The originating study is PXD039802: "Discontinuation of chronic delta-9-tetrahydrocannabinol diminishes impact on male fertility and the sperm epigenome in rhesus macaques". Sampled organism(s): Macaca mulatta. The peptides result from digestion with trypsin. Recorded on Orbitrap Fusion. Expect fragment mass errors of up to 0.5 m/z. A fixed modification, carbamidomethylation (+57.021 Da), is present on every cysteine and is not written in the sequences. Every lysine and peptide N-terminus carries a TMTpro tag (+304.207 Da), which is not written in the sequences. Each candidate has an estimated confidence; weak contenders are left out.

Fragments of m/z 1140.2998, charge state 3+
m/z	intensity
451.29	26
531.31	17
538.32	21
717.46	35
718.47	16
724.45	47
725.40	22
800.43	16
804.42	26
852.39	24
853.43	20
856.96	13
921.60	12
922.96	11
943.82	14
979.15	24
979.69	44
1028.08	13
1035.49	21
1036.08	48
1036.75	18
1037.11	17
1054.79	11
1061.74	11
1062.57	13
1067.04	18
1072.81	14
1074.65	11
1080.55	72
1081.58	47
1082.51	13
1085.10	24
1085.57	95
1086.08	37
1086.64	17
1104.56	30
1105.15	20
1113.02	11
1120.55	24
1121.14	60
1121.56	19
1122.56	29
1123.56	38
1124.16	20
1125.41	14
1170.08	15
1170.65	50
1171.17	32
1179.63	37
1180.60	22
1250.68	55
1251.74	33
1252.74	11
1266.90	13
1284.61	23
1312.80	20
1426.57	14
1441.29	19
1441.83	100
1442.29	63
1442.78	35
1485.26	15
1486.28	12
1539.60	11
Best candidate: ILSVSPIQAEQELEDLVAVDLQWSK [strong, 90%]
Modified residues: only the fixed ones
Elemental formula: C142[13C]14H254N32[15N]4O48
Bonds covered: 15 of 24
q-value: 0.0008
Residues the ladder does not order: I1-L2, S3-V4, P6-E12, D20-L21
Explained peaks: 1085.57 [b_17++], 1080.55 [y_6+], 1250.68 [y_8+], 1170.65 [b_19++], 724.45 [y_3+], 1081.58 [y_6+ isotope], 1179.63 [y_7+], 717.46 [b_4+], 1251.74 [y_8+ isotope], 451.29 [y_1+], 804.42 [b_5+], 979.15 [b_15++], 852.39 [y_4+], 1120.55 [b_18++], 725.40 [y_3+ isotope], 1180.60 [y_7+ isotope], 1035.49 [b_16++], 538.32 [y_2+], 1441.29 [b_23++], 531.31 [b_2+], 800.43 [b_12++], 718.47 [b_4+ isotope], 1485.26 [b_24++], 1062.57 [y_6-H2O+], 856.96 [b_13++], 921.60 [b_14++]